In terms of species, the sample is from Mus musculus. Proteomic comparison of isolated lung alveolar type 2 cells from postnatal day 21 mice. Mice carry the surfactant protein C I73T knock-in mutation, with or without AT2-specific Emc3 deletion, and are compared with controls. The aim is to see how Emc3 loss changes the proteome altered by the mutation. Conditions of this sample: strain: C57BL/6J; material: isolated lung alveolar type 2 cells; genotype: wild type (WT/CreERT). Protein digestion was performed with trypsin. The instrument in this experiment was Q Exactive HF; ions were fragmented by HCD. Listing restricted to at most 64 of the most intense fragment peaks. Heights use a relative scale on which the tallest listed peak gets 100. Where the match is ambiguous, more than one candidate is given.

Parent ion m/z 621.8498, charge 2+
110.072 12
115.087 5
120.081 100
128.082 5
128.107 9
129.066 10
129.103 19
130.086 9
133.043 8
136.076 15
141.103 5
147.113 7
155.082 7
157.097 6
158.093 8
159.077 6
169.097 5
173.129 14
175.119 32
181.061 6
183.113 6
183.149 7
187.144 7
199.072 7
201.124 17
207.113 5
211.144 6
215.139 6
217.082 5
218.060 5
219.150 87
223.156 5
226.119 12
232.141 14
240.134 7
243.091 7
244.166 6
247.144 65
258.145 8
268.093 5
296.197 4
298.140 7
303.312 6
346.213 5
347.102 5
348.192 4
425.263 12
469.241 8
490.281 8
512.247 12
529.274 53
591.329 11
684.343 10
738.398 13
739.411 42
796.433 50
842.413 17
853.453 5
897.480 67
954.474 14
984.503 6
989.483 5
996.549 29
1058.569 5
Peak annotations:
ion	m/z
imm(F)	120.081
int PA-CO	141.103
int GP	155.082
y1-NH3+	158.093
int TG	159.077
int PA	169.097
int VT-CO	173.129
y1+	175.119
int VT-H2O	183.113
int PL-CO	183.149
int VT	201.124
int PL	211.144
a2+	219.150
y2+	232.141
int VTG-H2O	240.134
b2+	247.144
int VTG	258.145
int PAE	298.140
b3+	346.213
int FVT	348.192
y5-NH3+	512.247
y5+	529.274
y7+	739.411
y8+	796.433
y9+	897.480
y10+	996.549
Leading candidate: VFVTGPLPAEGR [confident]
Elemental formula: C57H91N15O16
Error: +6.6 ppm
Bond coverage: 7 of 11
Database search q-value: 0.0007
From protein: Glyoxylate reductase/hydroxypyruvate reductase (Grhpr, Q91Z53)
Taxon: Mus musculus
Residues whose order the peaks leave open: V1-F2, P6-L7, P8-E10